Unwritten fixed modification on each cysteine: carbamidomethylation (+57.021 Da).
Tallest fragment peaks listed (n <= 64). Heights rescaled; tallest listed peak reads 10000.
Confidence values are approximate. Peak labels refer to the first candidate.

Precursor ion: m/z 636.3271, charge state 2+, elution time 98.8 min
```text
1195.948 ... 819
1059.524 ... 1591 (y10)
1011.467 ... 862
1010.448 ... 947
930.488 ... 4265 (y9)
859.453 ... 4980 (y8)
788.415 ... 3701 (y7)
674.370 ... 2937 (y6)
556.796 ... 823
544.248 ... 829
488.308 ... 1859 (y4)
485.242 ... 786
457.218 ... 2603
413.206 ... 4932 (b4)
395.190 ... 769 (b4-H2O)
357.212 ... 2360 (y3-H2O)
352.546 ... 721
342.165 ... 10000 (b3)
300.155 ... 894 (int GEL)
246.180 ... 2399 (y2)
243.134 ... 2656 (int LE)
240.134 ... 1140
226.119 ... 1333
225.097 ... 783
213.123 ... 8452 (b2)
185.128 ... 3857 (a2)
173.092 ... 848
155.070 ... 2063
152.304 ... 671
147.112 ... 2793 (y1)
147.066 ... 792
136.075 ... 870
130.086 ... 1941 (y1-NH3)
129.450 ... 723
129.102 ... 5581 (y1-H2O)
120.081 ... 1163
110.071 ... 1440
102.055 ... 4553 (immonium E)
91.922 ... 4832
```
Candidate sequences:
#1 (fo)-ALEAANGELEVK (probable, 90%)
Modifications: formylation on the N-terminus; Matched intensity: 74%; Bonds covered: 8 of 11; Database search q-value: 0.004; From protein: Keratin, type I cytoskeletal 19 (KRT19, P08727); Protein's organism: Homo sapiens; Measured neutral mass: 1270.640 Da; Order taken from the database: A1-L2, G7-E8, L9-E10

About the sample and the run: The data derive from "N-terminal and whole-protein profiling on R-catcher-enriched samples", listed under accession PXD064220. The sample was prepared from Homo sapiens. Sample details: material: cell line lysate, R-catcher-enriched proteins; treatment: R-catcher pull-down (N-terminal arginylation binder); extract: whole-protein tryptic digest, high-pH RPLC fractionated; fraction: high-pH fraction 12. Proteins were proteolysed with trypsin. The peptide ions were fragmented by HCD; the mass spectrometer was Q Exactive.